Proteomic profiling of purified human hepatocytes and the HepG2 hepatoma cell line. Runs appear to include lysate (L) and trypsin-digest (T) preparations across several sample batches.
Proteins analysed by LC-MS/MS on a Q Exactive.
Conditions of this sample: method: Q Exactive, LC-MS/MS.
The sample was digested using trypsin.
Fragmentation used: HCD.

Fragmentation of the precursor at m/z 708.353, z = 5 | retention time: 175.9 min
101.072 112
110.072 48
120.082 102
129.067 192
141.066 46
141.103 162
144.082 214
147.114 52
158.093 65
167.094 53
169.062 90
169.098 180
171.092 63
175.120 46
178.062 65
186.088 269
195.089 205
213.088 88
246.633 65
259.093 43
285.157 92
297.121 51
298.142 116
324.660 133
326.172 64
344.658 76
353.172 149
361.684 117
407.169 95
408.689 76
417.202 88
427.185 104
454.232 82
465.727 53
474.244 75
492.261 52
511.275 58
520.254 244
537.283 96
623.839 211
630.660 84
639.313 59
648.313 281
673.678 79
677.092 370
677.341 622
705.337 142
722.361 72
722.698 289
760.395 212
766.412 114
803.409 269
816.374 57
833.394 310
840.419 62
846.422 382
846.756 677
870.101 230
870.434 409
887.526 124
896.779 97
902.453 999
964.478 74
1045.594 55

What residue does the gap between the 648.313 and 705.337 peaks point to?
Peak-to-peak difference 57.024; matches glycine (G), residue mass 57.021.

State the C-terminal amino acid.
Arginine, i.e. R.

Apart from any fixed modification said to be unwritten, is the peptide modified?
No, there is none to report.

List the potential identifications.
GHPDLQGQPAEEIFESVGDRELRQVFEGQNR (99%)

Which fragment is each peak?
y23+++: 902.453
y21+++ iso1: 846.756
a7: 677.341
y22+++ iso1: 870.434
y21+++: 846.422
b8: 833.394
y18+++: 722.698
b6: 648.313
int QG: 186.088
y20+++: 803.409
b5: 520.254
y22+++: 870.101
y19+++: 760.395
y10++: 623.839
b2: 195.089
int PA: 169.098
int PA-CO: 141.103
b7++: 353.172
b7: 705.337
b6++: 324.660
int PAE: 298.142
y12++: 766.412
Q immonium: 101.072
int PAEE: 427.185
F immonium: 120.082
b4: 407.169
int PD: 213.088
b8++: 417.202
y16+++: 630.660
int PDLQ: 454.232
y17+++: 673.678
b8-NH3++: 408.689
b7-NH3++: 344.658
y4: 474.244
y1-NH3: 158.093
int PDL: 326.172
int PDLQGQ: 639.313
y12+++: 511.275
b8-NH3: 816.374
b9++: 465.727
a2: 167.094
a5: 492.261
H immonium: 110.072
y1: 175.120
int EE: 259.093

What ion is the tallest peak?
The signal at m/z 902.453 corresponds to y23+++, namely the last 23 residues (PAEEIFESVGDRELRQVFEGQNR), charge 3+.

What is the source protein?
Protein ERGIC-53 (LMAN1, P49257), residues 310 to 340.

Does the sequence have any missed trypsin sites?
The sequence shows 2: after R20 and R23.